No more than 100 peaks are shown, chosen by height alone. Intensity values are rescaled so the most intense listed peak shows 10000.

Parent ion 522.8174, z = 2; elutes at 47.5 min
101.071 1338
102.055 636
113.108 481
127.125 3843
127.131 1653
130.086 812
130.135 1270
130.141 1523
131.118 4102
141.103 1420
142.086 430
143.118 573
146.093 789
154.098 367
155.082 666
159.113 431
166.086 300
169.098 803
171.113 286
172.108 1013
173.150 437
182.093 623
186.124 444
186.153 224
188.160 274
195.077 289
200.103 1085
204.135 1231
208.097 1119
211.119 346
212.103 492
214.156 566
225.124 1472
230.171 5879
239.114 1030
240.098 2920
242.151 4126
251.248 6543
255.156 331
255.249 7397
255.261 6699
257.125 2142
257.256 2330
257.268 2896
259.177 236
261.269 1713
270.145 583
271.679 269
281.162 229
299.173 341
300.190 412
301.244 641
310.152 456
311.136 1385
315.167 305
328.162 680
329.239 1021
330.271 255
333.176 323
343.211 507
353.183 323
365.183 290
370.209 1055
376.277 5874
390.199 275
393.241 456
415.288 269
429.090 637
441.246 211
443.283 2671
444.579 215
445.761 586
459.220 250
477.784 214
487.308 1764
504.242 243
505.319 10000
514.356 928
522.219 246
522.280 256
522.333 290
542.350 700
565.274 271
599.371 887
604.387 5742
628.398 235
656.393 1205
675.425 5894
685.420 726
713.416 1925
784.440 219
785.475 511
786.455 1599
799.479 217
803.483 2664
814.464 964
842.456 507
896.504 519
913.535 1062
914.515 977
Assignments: 376.277 [y1 +K(tmt)], 505.319 [y2 +E], 604.387 [y3 +V], 675.425 [y4 +A], 803.483 [y5 +Q], 242.151 [b2 +IQ], 370.209 [b3 +Q], 441.246 [b4 +A], 487.308 [y2-H2O], 785.475 [y5-H2O], 786.455 [y5-NH3], 393.241 [y5-H2O^2], 913.535 [y6-H2O], 914.515 [y6-NH3], 225.124 [b2-NH3], 353.183 [b3-NH3], 214.156 [a2], 299.173 [internal QAV], 328.162 [internal QQA], 101.071 [Imm-Q], 102.055 [Imm-E], 230.171 [intact tag], 127.125 [reporter ion], 127.131 [reporter ion], 130.135 [reporter ion], 130.141 [reporter ion]
Hits:
#1 IQQAVEK(tmt) [0.98]
Modifications: a TMT 6/10/11-plex tag on K7
Formula: C43[13C]4H82N11[15N]O14
Theoretical neutral mass: 1043.6178 Da
Mass error: +2.3 ppm
Share of listed intensity explained: 45%
Measured neutral mass: 1043.620 Da

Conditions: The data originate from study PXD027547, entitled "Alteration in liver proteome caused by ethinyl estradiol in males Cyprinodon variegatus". Sample origin: Cyprinodon variegatus. The sample: run type: fraction series; material: liver; sex: male; TMT mix: 5 ethinyl estradiol 100 ng/L pools and 5 solvent control (DMSO) pools; time: 7 days exposure. Digestion: trypsin. Instrument for these spectra: LTQ Orbitrap Elite.